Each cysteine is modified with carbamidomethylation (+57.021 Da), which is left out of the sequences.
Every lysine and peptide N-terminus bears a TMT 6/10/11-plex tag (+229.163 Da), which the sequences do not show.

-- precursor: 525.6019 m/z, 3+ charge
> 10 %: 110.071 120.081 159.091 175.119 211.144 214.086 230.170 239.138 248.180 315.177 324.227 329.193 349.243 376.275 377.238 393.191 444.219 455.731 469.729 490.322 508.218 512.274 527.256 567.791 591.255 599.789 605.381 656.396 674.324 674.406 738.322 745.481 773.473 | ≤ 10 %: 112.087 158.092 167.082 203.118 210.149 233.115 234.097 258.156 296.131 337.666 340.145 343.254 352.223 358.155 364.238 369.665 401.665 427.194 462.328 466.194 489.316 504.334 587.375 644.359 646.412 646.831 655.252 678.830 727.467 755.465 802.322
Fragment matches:
175.119 → y(1) +R
393.191 → y(3) +AM[Oxidation]
508.218 → y(4) +D
655.252 → y(5) +M[Oxidation]
802.322 → y(6) +F
401.665 → y(6)(2+)
599.789 → y(10)(2+)
377.238 → b(1) +F
490.322 → b(2) +L
587.375 → b(3) +P
674.406 → b(4) +S
773.473 → b(5) +V
158.092 → y(1)-NH3
258.156 → y(2)-CH4SO
329.193 → y(3)-CH4SO
444.219 → y(4)-CH4SO
591.255 → y(5)-CH4SO
738.322 → y(6)-CH4SO
369.665 → y(6)-CH4SO(2+)
656.396 → b(4)-H2O
755.465 → b(5)-H2O
349.243 → a(1)
462.328 → a(2)
646.412 → a(4)
745.481 → a(5)
211.144 → int(LP)
112.087 → R-NH3 immonium
120.081 → F immonium
230.170 → cleaved tag
Leading candidate: FLPSVFM[Oxidation]DAM[Oxidation]R
Match probability: 99%
Elemental formula: C68[13C]4H112N15[15N]O19S2 | Matched intensity: 63% | Bond coverage: 9 of 10 | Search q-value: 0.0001 | Protein match: DnaJ heat shock protein family (Hsp40) member C13 (Dnajc13, D4AFX7) | Protein positions: 1904-1914 | Organism: Mus musculus | Measured neutral mass: 1573.784 Da

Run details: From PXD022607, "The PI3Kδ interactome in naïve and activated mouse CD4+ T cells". Sample from Mus musculus. The sample: material: CD4+ T cell blasts; extract: streptavidin affinity purification; mixed: p110δ-AviTag vs control pull-down, unstimulated vs TCR-stimulated. Digest: trypsin. Precursors were fragmented using HCD; instrument: Q Exactive Plus.